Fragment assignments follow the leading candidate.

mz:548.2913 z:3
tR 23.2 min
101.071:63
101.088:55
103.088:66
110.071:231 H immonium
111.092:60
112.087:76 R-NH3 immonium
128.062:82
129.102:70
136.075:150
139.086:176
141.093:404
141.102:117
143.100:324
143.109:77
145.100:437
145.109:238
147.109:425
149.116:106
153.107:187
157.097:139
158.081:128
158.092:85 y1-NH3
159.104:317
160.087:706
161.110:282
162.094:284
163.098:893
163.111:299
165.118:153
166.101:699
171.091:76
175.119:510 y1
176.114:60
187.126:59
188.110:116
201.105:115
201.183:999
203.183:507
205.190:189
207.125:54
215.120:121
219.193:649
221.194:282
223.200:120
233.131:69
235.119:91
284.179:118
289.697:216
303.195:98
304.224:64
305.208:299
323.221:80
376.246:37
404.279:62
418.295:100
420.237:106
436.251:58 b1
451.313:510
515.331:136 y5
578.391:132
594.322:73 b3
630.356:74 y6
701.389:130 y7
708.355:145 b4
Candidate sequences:
#1 [iTRAQ8plex]-MSANPHAN[Deamidated]GGLLR (favoured, 80%)
Measured neutral mass: 1641.852 Da

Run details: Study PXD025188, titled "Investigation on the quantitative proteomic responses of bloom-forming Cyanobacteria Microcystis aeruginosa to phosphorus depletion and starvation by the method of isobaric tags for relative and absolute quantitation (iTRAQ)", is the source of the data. Source species: Microcystis aeruginosa. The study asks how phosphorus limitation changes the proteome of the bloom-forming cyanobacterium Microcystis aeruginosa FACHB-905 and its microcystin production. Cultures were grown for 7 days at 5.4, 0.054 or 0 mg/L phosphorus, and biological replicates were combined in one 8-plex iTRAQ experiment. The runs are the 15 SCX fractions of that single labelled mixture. Protein cleavage by trypsin. MS instrument: Q Exactive HF | fragmentation: HCD.